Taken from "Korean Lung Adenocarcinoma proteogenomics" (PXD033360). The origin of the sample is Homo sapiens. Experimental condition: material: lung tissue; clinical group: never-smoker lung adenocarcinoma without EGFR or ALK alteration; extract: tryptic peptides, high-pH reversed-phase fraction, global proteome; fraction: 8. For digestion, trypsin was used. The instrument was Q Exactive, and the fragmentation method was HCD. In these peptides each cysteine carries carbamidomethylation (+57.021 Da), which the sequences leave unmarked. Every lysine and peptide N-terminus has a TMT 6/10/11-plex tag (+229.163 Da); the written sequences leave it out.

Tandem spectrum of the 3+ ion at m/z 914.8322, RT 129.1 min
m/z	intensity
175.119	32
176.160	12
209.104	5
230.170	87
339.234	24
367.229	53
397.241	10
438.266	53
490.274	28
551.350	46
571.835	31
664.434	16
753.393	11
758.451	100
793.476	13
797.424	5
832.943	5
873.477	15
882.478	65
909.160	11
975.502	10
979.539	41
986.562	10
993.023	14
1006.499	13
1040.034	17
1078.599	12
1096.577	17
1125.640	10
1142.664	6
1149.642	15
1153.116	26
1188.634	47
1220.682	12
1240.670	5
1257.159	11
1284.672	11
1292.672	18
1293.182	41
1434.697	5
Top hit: HALLEADVAAHQDRIDGITIQAR
Est. probability: 99%
Theoretical neutral mass: 2741.4776 Da; Error: -1.0 ppm; Share of listed intensity explained: 88%; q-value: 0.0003; Protein: Spectrin alpha chain, non-erythrocytic 1 (SPTAN1, Q13813); Location: 720-742; Organism: Homo sapiens; Observed mass: 2741.475 Da; Residues the ladder does not order: A6-D7, H11-D13, G17-A22
Fragment assignments: 175.119 (y1), 209.104 (internal AH), 230.170 (whole tag), 339.234 (a1), 367.229 (b1), 397.241 (b5++), 438.266 (b2), 490.274 (b7++), 551.350 (b3), 571.835 (y10++), 664.434 (b4), 753.393 (y13-NH3++), 758.451 (y7), 793.476 (b5), 797.424 (y14++), 832.943 (y15++), 873.477 (y8), 882.478 (y16++), 909.160 (precursor-NH3+++), 975.502 (y18++), 979.539 (b7), 986.562 (y9), 993.023 (b16++), 1040.034 (y19++), 1078.599 (b8), 1096.577 (y20++), 1125.640 (y10-NH3), 1142.664 (y10), 1149.642 (b9), 1153.116 (y21++), 1188.634 (y22++), 1220.682 (b10), 1240.670 (y11-NH3)